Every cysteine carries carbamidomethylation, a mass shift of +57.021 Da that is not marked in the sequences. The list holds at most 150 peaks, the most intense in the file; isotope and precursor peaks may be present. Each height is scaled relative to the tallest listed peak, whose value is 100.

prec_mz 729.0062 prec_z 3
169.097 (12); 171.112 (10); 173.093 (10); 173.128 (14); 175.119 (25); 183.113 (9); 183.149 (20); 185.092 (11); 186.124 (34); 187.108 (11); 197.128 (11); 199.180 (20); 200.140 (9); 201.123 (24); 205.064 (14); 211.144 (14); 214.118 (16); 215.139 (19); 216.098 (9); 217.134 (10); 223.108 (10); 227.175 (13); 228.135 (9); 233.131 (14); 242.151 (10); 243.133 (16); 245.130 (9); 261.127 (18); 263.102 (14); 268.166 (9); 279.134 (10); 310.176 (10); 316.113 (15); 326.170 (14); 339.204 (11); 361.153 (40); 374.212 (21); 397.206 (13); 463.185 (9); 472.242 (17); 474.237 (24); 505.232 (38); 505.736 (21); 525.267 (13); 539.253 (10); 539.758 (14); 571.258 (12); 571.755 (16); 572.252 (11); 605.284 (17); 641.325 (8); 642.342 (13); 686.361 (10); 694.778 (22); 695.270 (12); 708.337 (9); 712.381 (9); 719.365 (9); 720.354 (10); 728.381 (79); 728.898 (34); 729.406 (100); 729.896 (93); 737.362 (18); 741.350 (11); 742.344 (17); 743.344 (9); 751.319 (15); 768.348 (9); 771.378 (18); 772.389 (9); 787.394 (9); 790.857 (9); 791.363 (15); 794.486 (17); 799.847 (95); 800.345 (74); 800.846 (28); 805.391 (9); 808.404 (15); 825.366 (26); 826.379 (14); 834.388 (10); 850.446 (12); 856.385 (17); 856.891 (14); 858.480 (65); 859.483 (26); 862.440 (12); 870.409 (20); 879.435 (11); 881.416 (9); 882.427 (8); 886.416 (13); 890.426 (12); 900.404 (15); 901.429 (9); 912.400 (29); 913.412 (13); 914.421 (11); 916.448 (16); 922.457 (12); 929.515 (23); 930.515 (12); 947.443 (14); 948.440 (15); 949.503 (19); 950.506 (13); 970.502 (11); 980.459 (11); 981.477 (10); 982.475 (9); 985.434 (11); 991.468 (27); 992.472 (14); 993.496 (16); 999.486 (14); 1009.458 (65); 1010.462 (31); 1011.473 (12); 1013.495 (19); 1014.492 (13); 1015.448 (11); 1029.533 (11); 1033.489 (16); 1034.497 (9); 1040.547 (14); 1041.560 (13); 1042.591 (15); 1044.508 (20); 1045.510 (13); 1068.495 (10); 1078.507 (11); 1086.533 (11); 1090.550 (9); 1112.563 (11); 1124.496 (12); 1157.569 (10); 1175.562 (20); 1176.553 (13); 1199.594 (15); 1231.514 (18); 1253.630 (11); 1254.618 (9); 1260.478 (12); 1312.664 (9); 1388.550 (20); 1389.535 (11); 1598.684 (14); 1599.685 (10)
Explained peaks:
186.124 a2
214.118 b2
242.151 int. LGA
268.166 int. PLG
339.204 int. PLGA
361.153 b3
374.212 int. M[Oxidation]LL
474.237 b4
605.284 y5
694.778 y13(2+)
742.344 y6
743.344 y6 13C
751.319 y14(2+)
790.857 b15(2+)
791.363 b15(2+) 13C
799.847 y15(2+)
800.345 y15(2+) 13C
800.846 y15(2+) 13C2
825.366 b16-18(2+)
834.388 b16(2+)
856.385 y16(2+)
856.891 y16(2+) 13C
870.409 y8
985.434 y9
1260.478 y11
1388.550 y13
1598.684 y15
1599.685 y15 13C
Hits:
1. NVM[Oxidation]LLPLGACDDGAHSQNEK (secure, 99%)
PTMs: oxidation on M3; Chemical formula: C89H145N27O33S2; Mass error: +1.3 ppm; Bond coverage: 12 of 19; Protein match: Peptidase M20 dimerisation domain-containing protein (PMEA_00025519, A0AAU9VWQ3); Residues: 434-453

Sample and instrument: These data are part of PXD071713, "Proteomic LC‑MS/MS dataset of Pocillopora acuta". Species sampled: Pocillopora acuta. Sample conditions: material: whole larvae (pool of 10); time: stage 4 settler. The enzyme used for digestion was trypsin. Recorded with HCD fragmentation (instrument: Q Exactive HF).